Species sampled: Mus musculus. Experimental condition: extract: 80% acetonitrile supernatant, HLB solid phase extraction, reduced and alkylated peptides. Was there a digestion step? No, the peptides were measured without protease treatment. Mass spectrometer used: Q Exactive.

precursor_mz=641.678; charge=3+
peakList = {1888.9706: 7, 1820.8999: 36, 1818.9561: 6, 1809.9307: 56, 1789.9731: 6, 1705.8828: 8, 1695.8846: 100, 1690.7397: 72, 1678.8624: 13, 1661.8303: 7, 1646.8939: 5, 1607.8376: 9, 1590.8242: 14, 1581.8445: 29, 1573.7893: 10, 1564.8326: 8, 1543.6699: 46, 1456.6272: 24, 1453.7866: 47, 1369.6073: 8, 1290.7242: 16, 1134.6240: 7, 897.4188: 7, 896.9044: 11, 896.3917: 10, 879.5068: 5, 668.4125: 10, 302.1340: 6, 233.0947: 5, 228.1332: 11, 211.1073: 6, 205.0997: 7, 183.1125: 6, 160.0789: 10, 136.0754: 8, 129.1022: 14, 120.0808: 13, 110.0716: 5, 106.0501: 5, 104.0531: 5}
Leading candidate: LNNQYRPTGPNPRVPLS
Conf.: 99%
Modifications: none
Calculated mass: 1922.0122 Da
Explained intensity: 49%
Bonds covered: 10 of 16
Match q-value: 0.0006
Protein: Myeloperoxidase (Mpo, P11247)
Species: Mus musculus
Neutral mass: 1922.012 Da
What each peak is:
106.0501  y1
136.0754  immonium Y
211.1073  b2-NH3
228.1332  b2
668.4125  y6
879.5068  y8
1134.6240  y11
1290.7242  y12
1453.7866  y13
1564.8326  y14-NH3
1581.8445  y14
1607.8376  b14
1678.8624  y15-NH3
1695.8846  y15
1809.9307  y16